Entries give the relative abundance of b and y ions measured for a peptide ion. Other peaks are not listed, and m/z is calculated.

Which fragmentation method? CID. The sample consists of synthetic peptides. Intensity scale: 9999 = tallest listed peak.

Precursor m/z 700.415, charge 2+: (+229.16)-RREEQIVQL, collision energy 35
Masse 260.160, Int. 200 = y2
Masse 359.229, Int. 200 = y3
Masse 386.271, Int. 500 = b1
Masse 400.732, Int. 700 = b4²⁺
Masse 464.762, Int. 1600 = b5²⁺
Masse 472.313, Int. 300 = y4
Masse 507.783, Int. 1899 = y8²⁺
Masse 521.304, Int. 2099 = b6²⁺
Masse 542.372, Int. 1999 = b2
Masse 570.838, Int. 4399 = b7²⁺
Masse 600.372, Int. 700 = y5
Masse 634.867, Int. 9999 = b8²⁺
Masse 671.415, Int. 700 = b3
Masse 800.458, Int. 600 = b4
Masse 1014.558, Int. 600 = y8
Masse 1041.600, Int. 100 = b6
Masse 1140.669, Int. 300 = b7

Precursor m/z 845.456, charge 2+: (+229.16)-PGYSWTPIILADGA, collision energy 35
Masse 333.140, Int. 625 = y4
Masse 446.225, Int. 3749 = y5
Masse 547.308, Int. 1874 = b3
Masse 559.309, Int. 2500 = y6
Masse 634.340, Int. 1250 = b4
Masse 672.393, Int. 1250 = y7
Masse 769.445, Int. 9999 = y8
Masse 820.419, Int. 8123 = b5
Masse 870.493, Int. 4374 = y9
Masse 921.467, Int. 8748 = b6
Masse 1018.520, Int. 625 = b7
Masse 1131.604, Int. 4374 = b8
Masse 1143.604, Int. 1250 = y11
Masse 1244.688, Int. 7497 = b9
Masse 1357.772, Int. 3123 = b10

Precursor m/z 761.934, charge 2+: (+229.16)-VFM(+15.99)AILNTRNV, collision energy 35
Masse 329.239, Int. 2500 = b1
Masse 646.373, Int. 5000 = b9²⁺
Masse 694.380, Int. 2500 = b4
Masse 703.395, Int. 9999 = b10²⁺
Masse 716.405, Int. 2500 = y6
Masse 807.464, Int. 2500 = b5

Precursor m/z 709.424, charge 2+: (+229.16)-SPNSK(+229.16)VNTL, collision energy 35
Masse 317.202, Int. 4099 = b1
Masse 486.798, Int. 2700 = b5²⁺
Masse 528.298, Int. 800 = b3
Masse 536.332, Int. 5600 = b6²⁺
Masse 551.327, Int. 2400 = y8²⁺
Masse 593.353, Int. 8998 = b7²⁺
Masse 615.330, Int. 300 = b4
Masse 643.877, Int. 8500 = b8²⁺
Masse 803.519, Int. 800 = y5
Masse 890.551, Int. 1000 = y6
Masse 972.588, Int. 300 = b5
Masse 1004.594, Int. 300 = y7
Masse 1071.656, Int. 600 = b6
Masse 1101.646, Int. 9999 = y8
Masse 1185.699, Int. 200 = b7

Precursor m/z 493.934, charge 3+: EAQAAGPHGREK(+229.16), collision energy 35
Masse 201.087, Int. 100 = b2
Masse 329.146, Int. 400 = b3
Masse 331.213, Int. 100 = y3²⁺
Masse 359.724, Int. 1600 = y4²⁺
Masse 376.276, Int. 200 = y1
Masse 381.680, Int. 1400 = b8²⁺
Masse 400.183, Int. 400 = b4
Masse 428.254, Int. 300 = y5²⁺
Masse 471.220, Int. 700 = b5
Masse 476.780, Int. 3401 = y6²⁺
Masse 505.318, Int. 9999 = y2
Masse 528.241, Int. 100 = b6
Masse 540.809, Int. 6498 = y8²⁺
Masse 552.763, Int. 100 = b11²⁺
Masse 576.328, Int. 6000 = y9²⁺
Masse 640.357, Int. 2300 = y10²⁺
Masse 675.876, Int. 200 = y11²⁺
Masse 762.353, Int. 200 = b8

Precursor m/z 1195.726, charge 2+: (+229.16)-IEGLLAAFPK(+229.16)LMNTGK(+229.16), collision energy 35
Masse 343.254, Int. 200 = b1
Masse 376.276, Int. 1800 = y1
Masse 433.297, Int. 300 = y2
Masse 472.297, Int. 1100 = b2
Masse 529.318, Int. 1400 = b3
Masse 534.345, Int. 200 = y3
Masse 642.402, Int. 2500 = b4
Masse 648.388, Int. 600 = y4
Masse 673.915, Int. 900 = y8²⁺
Masse 749.974, Int. 300 = b10²⁺
Masse 755.486, Int. 2900 = b5
Masse 779.428, Int. 500 = y5
Masse 782.968, Int. 600 = y10²⁺
Masse 806.516, Int. 300 = b11²⁺
Masse 818.486, Int. 800 = y11²⁺
Masse 826.524, Int. 3798 = b6
Masse 872.036, Int. 600 = b12²⁺
Masse 875.029, Int. 400 = y12²⁺
Masse 892.512, Int. 900 = y6
Masse 897.561, Int. 4299 = b7
Masse 929.057, Int. 400 = b13²⁺
Masse 931.571, Int. 400 = y13²⁺
Masse 960.081, Int. 500 = y14²⁺
Masse 979.581, Int. 300 = b14²⁺
Masse 1008.092, Int. 800 = b15²⁺
Masse 1024.603, Int. 1800 = y15²⁺
Masse 1044.629, Int. 4299 = b8
Masse 1141.682, Int. 700 = b9
Masse 1249.770, Int. 200 = y7
Masse 1346.823, Int. 9999 = y8
Masse 1493.891, Int. 4099 = y9
Masse 1498.940, Int. 400 = b10
Masse 1564.929, Int. 2600 = y10
Masse 1612.024, Int. 500 = b11
Masse 1635.966, Int. 2400 = y11
Masse 1743.064, Int. 500 = b12
Masse 1749.050, Int. 900 = y12
Masse 1857.107, Int. 200 = b13
Masse 1862.134, Int. 200 = y13
Masse 1919.155, Int. 500 = y14
Masse 1958.155, Int. 200 = b14

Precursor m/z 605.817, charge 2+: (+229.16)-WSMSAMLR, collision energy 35
Masse 175.119, Int. 1100 = y1
Masse 288.203, Int. 300 = y2
Masse 416.250, Int. 2600 = b1
Masse 419.243, Int. 300 = y3
Masse 490.281, Int. 1500 = y4
Masse 503.282, Int. 1500 = b2
Masse 577.313, Int. 8998 = y5
Masse 634.322, Int. 1100 = b3
Masse 708.353, Int. 1600 = y6
Masse 721.354, Int. 1800 = b4
Masse 792.391, Int. 7402 = b5
Masse 795.385, Int. 8900 = y7
Masse 923.432, Int. 9999 = b6
Masse 1036.516, Int. 4399 = b7

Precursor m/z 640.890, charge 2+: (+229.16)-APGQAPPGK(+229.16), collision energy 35
Masse 301.207, Int. 4599 = b1
Masse 314.205, Int. 700 = y4²⁺
Masse 376.276, Int. 800 = y1
Masse 433.297, Int. 900 = y2
Masse 442.264, Int. 100 = y7²⁺
Masse 455.282, Int. 600 = b3
Masse 490.790, Int. 2199 = y8²⁺
Masse 530.350, Int. 1600 = y3
Masse 583.340, Int. 2400 = b4
Masse 627.403, Int. 9999 = y4
Masse 654.377, Int. 3300 = b5
Masse 698.440, Int. 1700 = y5
Masse 751.430, Int. 300 = b6
Masse 826.498, Int. 300 = y6
Masse 883.520, Int. 1000 = y7
Masse 905.504, Int. 200 = b8
Masse 980.573, Int. 6201 = y8